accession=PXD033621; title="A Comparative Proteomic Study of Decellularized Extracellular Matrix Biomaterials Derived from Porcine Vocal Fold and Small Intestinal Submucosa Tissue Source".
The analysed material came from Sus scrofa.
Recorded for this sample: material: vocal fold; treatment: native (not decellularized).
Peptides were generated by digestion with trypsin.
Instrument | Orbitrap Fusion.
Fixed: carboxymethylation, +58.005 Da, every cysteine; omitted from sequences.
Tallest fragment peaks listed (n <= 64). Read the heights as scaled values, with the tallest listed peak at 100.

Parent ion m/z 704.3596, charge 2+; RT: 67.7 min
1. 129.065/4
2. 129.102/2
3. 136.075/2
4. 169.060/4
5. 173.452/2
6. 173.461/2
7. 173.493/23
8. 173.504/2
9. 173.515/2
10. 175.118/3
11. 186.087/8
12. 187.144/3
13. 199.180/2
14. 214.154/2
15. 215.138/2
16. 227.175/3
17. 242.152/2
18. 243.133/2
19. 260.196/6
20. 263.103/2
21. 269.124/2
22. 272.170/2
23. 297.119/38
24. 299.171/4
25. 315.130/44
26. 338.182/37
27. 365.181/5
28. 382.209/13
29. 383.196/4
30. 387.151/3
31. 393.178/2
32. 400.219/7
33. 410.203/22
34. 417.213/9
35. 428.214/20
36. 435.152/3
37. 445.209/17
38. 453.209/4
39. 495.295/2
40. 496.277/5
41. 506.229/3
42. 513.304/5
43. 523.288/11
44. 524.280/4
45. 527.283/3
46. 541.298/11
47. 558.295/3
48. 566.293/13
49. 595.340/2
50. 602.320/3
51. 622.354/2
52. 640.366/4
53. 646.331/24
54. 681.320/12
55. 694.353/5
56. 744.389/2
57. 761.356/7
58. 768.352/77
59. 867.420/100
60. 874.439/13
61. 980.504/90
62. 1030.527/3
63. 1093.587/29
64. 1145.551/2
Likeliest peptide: EGQILVSDIDYR
Confidence: 0.99
Could also be: none
Mods: none; Precursor mass error: +0.3 ppm; Bond coverage: 9 of 11; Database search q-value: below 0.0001; Precursor neutral mass: 1406.705 Da; Residues the ladder does not order: E1-Q3
What each peak is: y1 at 175.118; y2 at 338.182; y3 at 453.209; y4 at 566.293; y5 at 681.320; y6 at 768.352; y7 at 867.420; y8 at 980.504; y9 at 1093.587; b3 at 315.130; b4 at 428.214; b5 at 541.298; b6 at 640.366; y10-H2O²⁺ at 602.320; b2-H2O at 169.060; b3-H2O at 297.119; b4-H2O at 410.203; b5-H2O at 523.288; b6-H2O at 622.354; a4 at 400.219; a5 at 513.304; int GQ at 186.087; int IL-CO at 199.180; int QI-CO at 214.154; int IL at 227.175; int QI at 242.152; int GQI at 299.171; Y immonium at 136.075
Likely also present: FDDGVLDPNYPR, charge 2, m/z 704.33; its peaks: b2 at 263.103; y2 at 272.170; b4 at 435.152; y5 at 646.331; y6 at 761.356; y7 at 874.439; y9 at 1030.527; y10 at 1145.551